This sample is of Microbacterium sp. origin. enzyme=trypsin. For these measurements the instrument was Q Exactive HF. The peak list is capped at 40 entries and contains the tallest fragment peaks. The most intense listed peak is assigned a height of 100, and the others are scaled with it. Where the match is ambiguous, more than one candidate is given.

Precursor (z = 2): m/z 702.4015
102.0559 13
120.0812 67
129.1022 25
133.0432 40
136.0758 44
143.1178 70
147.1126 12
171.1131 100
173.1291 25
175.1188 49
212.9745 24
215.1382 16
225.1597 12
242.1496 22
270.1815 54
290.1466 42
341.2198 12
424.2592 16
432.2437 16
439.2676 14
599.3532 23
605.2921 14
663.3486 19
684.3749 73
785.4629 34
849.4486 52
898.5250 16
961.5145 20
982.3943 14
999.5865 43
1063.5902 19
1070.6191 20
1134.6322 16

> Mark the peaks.
m/z 175.12: y1 +R
m/z 663.35: y5
m/z 849.45: y7 +SV
m/z 1063.59: y9 +TL
m/z 1134.63: y10 +A
m/z 171.11: b2 +GI
m/z 270.18: b3 +V
m/z 341.22: b4 +A
m/z 599.35: y5-CH4SO
m/z 999.59: y9-CH4SO
m/z 1070.62: y10-CH4SO
m/z 424.26: b5-H2O
m/z 143.12: a2
m/z 102.06: imm E

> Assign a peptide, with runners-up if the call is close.
1. GIVATLSVVELM(ox)R [0.99]

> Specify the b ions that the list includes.
b2, b3 and b4.